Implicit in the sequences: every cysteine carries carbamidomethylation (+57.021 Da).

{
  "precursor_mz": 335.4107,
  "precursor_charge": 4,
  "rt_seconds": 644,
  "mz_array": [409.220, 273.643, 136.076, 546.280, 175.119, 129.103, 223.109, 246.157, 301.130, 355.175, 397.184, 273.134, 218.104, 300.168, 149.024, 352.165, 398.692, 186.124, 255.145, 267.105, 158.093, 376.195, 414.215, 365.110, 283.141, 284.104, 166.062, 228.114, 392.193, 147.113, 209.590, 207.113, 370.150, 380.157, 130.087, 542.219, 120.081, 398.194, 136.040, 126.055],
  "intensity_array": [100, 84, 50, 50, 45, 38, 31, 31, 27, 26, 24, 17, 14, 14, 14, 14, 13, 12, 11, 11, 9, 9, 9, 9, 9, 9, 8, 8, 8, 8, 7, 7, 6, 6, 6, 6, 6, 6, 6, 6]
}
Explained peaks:
175.119 y1 +R
246.157 y2 +A
409.220 y3 +Y
546.280 y4 +H
273.643 y4 2+
355.175 y5 2+ +Y
398.692 y6 2+ +S
186.124 b2 +KG
300.168 b3 +N
414.215 b4 +N
158.093 y1-NH3
392.193 y3-NH3
283.141 b3-NH3
273.134 int. YH-CO
301.130 int. YH
136.076 immonium Y
Candidate: KGNNESYHYAR - confident
PTMs: none | Molecular formula: C57H83N19O19 | Theoretical neutral mass: 1337.6113 Da | Precursor mass error: +1.8 ppm | Bond coverage: 9 of 10 | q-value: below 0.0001 | From protein: 1,4-alpha-glucan-branching enzyme (GBE1, Q04446) | Location: 554-564 | Protein's organism: Homo sapiens | Measured neutral mass: 1337.614 Da | Residues whose order the peaks leave open: K1-G2

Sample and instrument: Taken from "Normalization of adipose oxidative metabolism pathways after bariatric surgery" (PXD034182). The material is from Homo sapiens. Digestion of the proteins employed trypsin. Recorded with HCD fragmentation (instrument: Q Exactive HF).